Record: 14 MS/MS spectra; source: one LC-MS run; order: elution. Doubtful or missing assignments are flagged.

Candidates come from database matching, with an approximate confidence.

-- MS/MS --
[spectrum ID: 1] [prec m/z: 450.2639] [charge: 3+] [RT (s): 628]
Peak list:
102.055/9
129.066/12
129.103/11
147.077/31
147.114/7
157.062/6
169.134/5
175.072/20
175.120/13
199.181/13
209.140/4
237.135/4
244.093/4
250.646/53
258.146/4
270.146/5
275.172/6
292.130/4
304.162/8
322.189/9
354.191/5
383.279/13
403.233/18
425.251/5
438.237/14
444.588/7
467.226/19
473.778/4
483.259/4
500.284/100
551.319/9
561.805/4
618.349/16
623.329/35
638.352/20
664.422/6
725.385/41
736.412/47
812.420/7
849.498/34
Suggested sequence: ILRPSD[-18.0106]GKPVER
Estimated confidence: tentative
Not ruled out: ILRPS[-18.0106]DGKPVER, tentative
Assigned peaks (first sequence): immonium E 102.055 | y_1 175.120 | a_2 199.181 | y_4(2+) 250.646 | y_2 304.162 | b_3 383.279 | y_3 403.233 | b_8(2+) 425.251 | prec-NH3(3+) 444.588 | PSD[-18.0106]GK internal 467.226 | b_9(2+) 473.778 | y_4-NH3 483.259 | y_4 500.284 | y_10(2+) 561.805 | y_11(2+) 618.349 | b_8 849.498

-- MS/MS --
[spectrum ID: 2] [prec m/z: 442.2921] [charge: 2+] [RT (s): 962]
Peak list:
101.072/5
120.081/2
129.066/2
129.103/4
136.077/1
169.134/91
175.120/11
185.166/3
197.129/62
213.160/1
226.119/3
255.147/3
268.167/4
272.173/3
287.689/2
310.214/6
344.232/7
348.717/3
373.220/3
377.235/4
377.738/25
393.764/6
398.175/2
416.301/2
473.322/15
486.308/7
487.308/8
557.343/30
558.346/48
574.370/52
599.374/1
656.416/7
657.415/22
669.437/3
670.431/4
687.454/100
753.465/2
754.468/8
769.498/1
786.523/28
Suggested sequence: PVITGLKR
Estimated confidence: confident
Assigned peaks: a_2 169.134 | y_1 175.120 | VI-CO internal 185.166 | b_2 197.129 | VI internal 213.160 | y_5(2+) 287.689 | b_3 310.214 | y_6(2+) 344.232 | y_7(2+) 393.764 | y_3 416.301 | y_4 473.322 | y_5-NH3 557.343 | y_5 574.370 | y_6-NH3 670.431 | y_6 687.454 | y_7-NH3 769.498 | y_7 786.523

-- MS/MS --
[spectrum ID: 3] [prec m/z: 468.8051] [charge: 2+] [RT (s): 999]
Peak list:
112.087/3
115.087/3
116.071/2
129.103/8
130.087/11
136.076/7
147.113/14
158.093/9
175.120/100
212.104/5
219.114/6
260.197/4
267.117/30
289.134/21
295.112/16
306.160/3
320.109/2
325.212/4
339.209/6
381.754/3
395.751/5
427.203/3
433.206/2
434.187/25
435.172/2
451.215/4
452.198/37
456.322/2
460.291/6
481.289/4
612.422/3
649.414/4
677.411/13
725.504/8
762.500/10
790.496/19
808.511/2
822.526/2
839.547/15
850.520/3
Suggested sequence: PNLRPVLK
Estimated confidence: confident
Assigned peaks: immonium R-NH3 112.087 | y_1-H2O 129.103 | y_1-NH3 130.087 | y_1 147.113 | b_2 212.104 | y_2 260.197 | b_6(2+) 339.209 | b_7(2+) 395.751 | y_4 456.322 | prec-NH3(2+) 460.291 | b_4 481.289 | y_5 612.422 | a_6 649.414 | b_6 677.411 | y_6 725.504 | a_7 762.500 | b_7 790.496 | y_7-NH3 822.526 | y_7 839.547

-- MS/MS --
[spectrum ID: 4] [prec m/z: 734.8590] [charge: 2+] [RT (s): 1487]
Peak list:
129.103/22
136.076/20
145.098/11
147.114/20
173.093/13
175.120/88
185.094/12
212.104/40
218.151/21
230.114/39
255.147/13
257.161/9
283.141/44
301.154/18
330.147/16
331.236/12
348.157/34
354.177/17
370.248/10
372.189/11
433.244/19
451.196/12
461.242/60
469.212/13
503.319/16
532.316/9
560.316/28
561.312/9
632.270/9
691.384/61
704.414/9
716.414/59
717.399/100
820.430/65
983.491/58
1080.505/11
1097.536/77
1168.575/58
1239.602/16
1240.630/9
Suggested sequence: GATAANYEGMTALAK
Estimated confidence: confident
Assigned peaks: y_1-H2O 129.103 | immonium Y 136.076 | AT-CO internal 145.098 | y_1 147.114 | AT internal 173.093 | b_3-H2O 212.104 | y_2 218.151 | b_3 230.114 | b_4-H2O 283.141 | b_4 301.154 | y_3 331.236 | b_5-H2O 354.177 | b_5 372.189 | b_6-NH3 469.212 | y_5 503.319 | b_7-NH3 632.270 | y_7 691.384 | y_8 820.430 | y_9 983.491 | y_10-NH3 1080.505 | y_10 1097.536 | y_11 1168.575 | y_12 1239.602

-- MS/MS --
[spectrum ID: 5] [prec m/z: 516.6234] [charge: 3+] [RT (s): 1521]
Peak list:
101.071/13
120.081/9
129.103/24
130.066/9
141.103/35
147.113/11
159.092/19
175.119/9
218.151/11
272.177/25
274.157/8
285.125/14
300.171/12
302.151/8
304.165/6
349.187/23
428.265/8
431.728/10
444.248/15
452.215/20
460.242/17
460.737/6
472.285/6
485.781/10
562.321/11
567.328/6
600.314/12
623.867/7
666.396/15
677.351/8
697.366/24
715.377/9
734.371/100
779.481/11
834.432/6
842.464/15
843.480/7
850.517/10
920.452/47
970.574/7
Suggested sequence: VW[+15.9949]IYKGEVLPEAK
Estimated confidence: leaning
Assigned peaks: y_1-H2O 129.103 | y_1 147.113 | immonium W 159.092 | y_2 218.151 | a_2 274.157 | b_2 302.151 | y_4 444.248 | y_9(2+) 485.781 | y_11(2+) 623.867 | y_8 842.464 | y_9 970.574

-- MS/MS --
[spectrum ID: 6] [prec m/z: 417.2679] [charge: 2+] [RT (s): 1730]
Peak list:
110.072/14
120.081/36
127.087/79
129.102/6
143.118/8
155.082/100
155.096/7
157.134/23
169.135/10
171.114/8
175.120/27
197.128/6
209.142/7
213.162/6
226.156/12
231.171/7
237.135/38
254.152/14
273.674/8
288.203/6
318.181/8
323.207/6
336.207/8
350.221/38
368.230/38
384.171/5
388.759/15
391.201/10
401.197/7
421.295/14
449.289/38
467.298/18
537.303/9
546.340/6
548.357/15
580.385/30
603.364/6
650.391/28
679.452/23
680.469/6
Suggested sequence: GPVLVHVL
Estimated confidence: confident
Assigned peaks: immonium H 110.072 | a_2 127.087 | b_2 155.082 | PV-CO internal 169.135 | PV internal 197.128 | VH-CO internal 209.142 | y_2-H2O 213.162 | a_3 226.156 | y_2 231.171 | VH internal 237.135 | b_3 254.152 | VHV internal 336.207 | y_3-H2O 350.221 | y_3 368.230 | y_7(2+) 388.759 | y_4-H2O 449.289 | y_4 467.298 | PVLVH internal 546.340 | y_5 580.385 | b_6 603.364 | y_6 679.452

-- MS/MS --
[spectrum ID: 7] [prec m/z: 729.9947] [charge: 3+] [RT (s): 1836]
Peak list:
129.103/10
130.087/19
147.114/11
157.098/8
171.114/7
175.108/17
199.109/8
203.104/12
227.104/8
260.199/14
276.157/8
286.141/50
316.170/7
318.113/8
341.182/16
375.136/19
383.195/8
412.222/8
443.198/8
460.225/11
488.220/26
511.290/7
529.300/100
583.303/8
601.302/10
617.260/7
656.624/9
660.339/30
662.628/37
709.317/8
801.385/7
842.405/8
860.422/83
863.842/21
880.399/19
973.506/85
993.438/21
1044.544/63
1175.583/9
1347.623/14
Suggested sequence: TTPEGSIVPDAGFETGTDDLK plus a calcium ion in place of two protons (+37.947 Da), site not determined
Estimated confidence: tentative
Assigned peaks: y_1-H2O 129.103 | y_1-NH3 130.087 | y_1 147.114 | a_2 175.108 | b_2 203.104 | y_2 260.199 | y_19(3+) 662.628 | y_17(2+) 880.399 | y_19(2+) 993.438

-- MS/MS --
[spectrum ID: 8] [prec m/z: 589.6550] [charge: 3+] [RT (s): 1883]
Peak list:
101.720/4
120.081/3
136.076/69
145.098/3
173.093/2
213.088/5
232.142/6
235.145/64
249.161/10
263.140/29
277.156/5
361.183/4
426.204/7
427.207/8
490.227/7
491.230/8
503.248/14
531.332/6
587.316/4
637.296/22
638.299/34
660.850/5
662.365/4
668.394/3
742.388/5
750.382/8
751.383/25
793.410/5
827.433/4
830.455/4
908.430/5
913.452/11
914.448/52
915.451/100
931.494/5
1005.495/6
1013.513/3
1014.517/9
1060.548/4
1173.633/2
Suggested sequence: LGIYFLE[+14.0157]SGASQRPSK
Estimated confidence: doubtful
Not ruled out: LGIYFLESGASQR[+14.0157]PSK, doubtful
Assigned peaks (first sequence): immonium F 120.081 | immonium Y 136.076 | y_11(2+) 587.316 | y_12(2+) 660.850 | y_13(2+) 742.388 | y_15(2+) 827.433 | y_8 830.455 | y_10 1060.548 | y_11 1173.633

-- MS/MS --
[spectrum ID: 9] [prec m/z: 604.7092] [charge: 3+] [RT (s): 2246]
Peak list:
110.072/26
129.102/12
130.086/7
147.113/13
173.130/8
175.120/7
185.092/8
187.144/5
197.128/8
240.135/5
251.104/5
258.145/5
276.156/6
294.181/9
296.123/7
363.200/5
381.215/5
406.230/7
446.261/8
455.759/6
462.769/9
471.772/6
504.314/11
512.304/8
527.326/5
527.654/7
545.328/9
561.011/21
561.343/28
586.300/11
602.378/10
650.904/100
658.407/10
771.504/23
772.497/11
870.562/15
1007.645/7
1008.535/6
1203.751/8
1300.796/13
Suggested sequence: LT[-18.0106]TTLPPVHVIIVGLEK
Estimated confidence: tentative
Not ruled out: LTTT[-18.0106]LPPVHVIIVGLEK, doubtful; LTT[-18.0106]TLPPVHVIIVGLEK, doubtful
Assigned peaks (first sequence): immonium H 110.072 | y_1-H2O 129.102 | y_1-NH3 130.086 | y_1 147.113 | T[-18.0106]T internal 185.092 | b_2 197.128 | y_2-H2O 258.145 | y_2 276.156 | PPV internal 294.181 | b_4-H2O 381.215 | y_4 446.261 | b_9-H2O(2+) 462.769 | b_9(2+) 471.772 | y_9(2+) 504.314 | b_5 512.304 | y_5-H2O 527.326 | y_5 545.328 | y_11(2+) 602.378 | y_12(2+) 650.904 | y_6 658.407 | y_7 771.504 | y_8 870.562 | y_11 1203.751 | y_12 1300.796

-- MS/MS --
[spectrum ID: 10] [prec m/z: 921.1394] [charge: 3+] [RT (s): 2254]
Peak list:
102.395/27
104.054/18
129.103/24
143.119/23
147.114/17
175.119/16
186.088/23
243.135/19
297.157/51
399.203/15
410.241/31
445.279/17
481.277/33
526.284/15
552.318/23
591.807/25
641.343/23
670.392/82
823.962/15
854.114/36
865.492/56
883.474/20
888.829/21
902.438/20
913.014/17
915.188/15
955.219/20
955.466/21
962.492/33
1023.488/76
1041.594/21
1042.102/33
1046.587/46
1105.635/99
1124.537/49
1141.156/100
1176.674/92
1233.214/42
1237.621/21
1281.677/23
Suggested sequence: ANVNPQKEGIMVLELTGDNYEQGLK via the M+1 peak
Estimated confidence: fairly confident
Assigned peaks: immonium M 104.054 | y_1-H2O 129.103 | y_1 147.114 | b_2 186.088 | b_4 399.203 | y_4 445.279 | b_10(2+) 526.284 | b_11(2+) 591.807 | b_12(2+) 641.343 | y_9 1023.488 | y_10 1124.537 | y_11 1237.621 | b_12 1281.677

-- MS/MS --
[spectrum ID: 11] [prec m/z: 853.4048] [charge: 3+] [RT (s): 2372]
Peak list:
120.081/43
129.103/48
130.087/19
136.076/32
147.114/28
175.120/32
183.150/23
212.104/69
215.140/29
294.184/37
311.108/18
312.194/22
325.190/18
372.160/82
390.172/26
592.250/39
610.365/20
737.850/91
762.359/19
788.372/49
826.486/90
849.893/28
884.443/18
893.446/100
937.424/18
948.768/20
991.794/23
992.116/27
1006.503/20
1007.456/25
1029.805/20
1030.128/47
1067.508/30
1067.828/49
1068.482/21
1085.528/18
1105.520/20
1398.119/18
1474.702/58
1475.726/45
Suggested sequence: EIM[+15.9949]YGYPITPQNEIMHYWTR
Estimated confidence: fairly confident
Assigned peaks: immonium Y 136.076 | y_1 175.120 | a_2 215.140 | PIT-H2O internal 294.184 | M[+15.9949]Y internal 311.108 | PIT internal 312.194 | b_3-H2O 372.160 | b_3 390.172 | b_5-H2O 592.250 | y_11(2+) 737.850 | y_5 762.359 | y_12(2+) 788.372 | y_14-H2O(2+) 884.443 | y_14(2+) 893.446 | y_7 1006.503 | y_11 1474.702

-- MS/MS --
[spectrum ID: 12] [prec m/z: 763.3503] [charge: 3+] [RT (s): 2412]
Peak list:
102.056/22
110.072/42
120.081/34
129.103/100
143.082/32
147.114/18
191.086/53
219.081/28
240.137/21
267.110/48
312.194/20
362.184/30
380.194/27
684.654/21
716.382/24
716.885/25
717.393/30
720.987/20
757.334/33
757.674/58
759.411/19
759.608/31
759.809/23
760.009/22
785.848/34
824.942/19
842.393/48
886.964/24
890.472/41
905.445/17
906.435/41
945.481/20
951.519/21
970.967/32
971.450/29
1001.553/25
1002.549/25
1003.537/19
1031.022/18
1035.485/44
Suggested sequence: SMEEKLAAEIMDAANNTGGAVK + a calcium ion in place of two protons (+37.947 Da) (site open)
Estimated confidence: tentative
Assigned peaks: immonium E 102.056 | y_1-H2O 129.103 | y_1 147.114 | a_2 191.086 | b_2 219.081 | prec-NH3(3+) 757.674 | y_16(2+) 785.848 | y_17(2+) 842.393 | y_18(2+) 906.435 | y_19(2+) 970.967 | y_20(2+) 1035.485

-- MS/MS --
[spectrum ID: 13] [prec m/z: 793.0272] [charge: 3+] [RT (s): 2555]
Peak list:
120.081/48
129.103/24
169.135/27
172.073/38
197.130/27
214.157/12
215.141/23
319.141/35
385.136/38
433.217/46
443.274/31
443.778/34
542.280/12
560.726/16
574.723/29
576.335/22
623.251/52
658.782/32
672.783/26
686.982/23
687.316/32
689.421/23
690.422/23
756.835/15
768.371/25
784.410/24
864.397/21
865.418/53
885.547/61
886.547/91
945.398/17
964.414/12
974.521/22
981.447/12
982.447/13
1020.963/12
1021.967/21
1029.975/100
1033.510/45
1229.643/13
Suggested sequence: NGFPSFPAYEPVPAPPEGYFR, carrying a calcium ion in place of two protons (+37.947 Da) at an undetermined site
Estimated confidence: tentative
Assigned peaks: immonium F 120.081 | b_2 172.073 | b_3 319.141 | y_7(2+) 433.217 | y_4 542.280 | y_18(3+) 686.982 | y_18(3+) 13C 687.316 | y_6 768.371 | y_15(2+) 864.397 | y_7 865.418 | b_9-NH3 964.414 | b_9 981.447 | b_9 13C 982.447 | y_18-H2O(2+) 1020.963 | y_18(2+) 1029.975 | y_9 1033.510 | y_11 1229.643

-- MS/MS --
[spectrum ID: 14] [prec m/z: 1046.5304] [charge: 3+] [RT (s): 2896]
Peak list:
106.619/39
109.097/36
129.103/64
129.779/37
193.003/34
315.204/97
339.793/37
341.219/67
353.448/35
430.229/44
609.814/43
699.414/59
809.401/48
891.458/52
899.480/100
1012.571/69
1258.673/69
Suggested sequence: VKALPDGM[+15.9949]GFNALTGEYVNMIEAGIVDPAK via the M+1 peak
Estimated confidence: doubtful
Not ruled out: VKALPDGM[+15.9949]GFNALTGEYVN[+0.9840]MIEAGIVDPAK, doubtful
Assigned peaks (first sequence): y_1-H2O 129.103 | y_3 315.204 | AGIV internal 341.219 | y_4 430.229 | y_7 699.414 | b_16(2+) 809.401 | y_9 899.480 | y_10 1012.571

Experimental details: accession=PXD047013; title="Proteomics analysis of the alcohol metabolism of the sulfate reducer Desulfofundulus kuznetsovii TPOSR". Species of origin: Desulfofundulus sp. TPOSR. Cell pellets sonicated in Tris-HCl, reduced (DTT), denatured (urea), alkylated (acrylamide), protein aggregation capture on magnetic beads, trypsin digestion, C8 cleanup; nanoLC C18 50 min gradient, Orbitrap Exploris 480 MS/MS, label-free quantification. Experimental condition: strain: TPOSR (DSM 110707); genome: GCF_011393055.1; material: cells; treatment: lactate (20 mM) as electron donor; time: mid-exponential phase. Proteins were cut into peptides with trypsin. Acquisition details: instrument Orbitrap Exploris 480, fragmentation HCD.